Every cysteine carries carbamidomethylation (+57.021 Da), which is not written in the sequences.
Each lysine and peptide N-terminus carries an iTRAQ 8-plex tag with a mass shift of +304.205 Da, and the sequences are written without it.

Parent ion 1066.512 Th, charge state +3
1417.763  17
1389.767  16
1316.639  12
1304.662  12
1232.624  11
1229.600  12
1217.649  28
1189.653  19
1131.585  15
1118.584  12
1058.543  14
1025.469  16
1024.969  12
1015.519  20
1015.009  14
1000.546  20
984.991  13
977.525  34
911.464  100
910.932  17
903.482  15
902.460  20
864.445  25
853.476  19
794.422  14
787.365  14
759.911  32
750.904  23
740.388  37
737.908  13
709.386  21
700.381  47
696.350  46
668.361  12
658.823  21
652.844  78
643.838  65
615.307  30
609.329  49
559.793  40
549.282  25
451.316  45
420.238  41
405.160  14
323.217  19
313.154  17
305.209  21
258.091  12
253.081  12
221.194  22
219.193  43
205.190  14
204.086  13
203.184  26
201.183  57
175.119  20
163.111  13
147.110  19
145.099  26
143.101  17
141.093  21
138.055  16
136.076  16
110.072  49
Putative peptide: DEFPALHDSPCYTQTMFICEK
How sure: 99%
Alternative assignments: n/a
Modifications: only the fixed ones
Elemental formula: C127[13C]14H213N33[15N]2O43S3
Theoretical neutral mass: 3196.5129 Da
Matched intensity: 32%
Organism: Penaeus vannamei
Order taken from the database: P4-A5, H7-D8, P10-C11, Y12-Q14, C19-E20
Assigned peaks:
* 110.072 = Imm-H
* 696.350 = b3
* 451.316 = y1
* 420.238 = b1
* 740.388 = y3
* 977.525 = b6
* 615.307 = b8(2+)
* 549.282 = b2
* 864.445 = b5
* 658.823 = b9(2+)
* 1000.546 = y5
* 853.476 = y4
* 136.076 = Imm-Y
* 1025.469 = b15-NH3(2+)
* 1131.585 = y6
* 787.365 = b11(2+)
* 668.361 = a3
* 1229.600 = b8
* 1316.639 = b9
* 1024.969 = b15-H2O(2+)
* 1232.624 = y7

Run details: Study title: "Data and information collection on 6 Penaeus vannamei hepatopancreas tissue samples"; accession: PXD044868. The sample material stems from Penaeus vannamei. Proteolysis: trypsin. What were the spectra measured on? Q Exactive HF.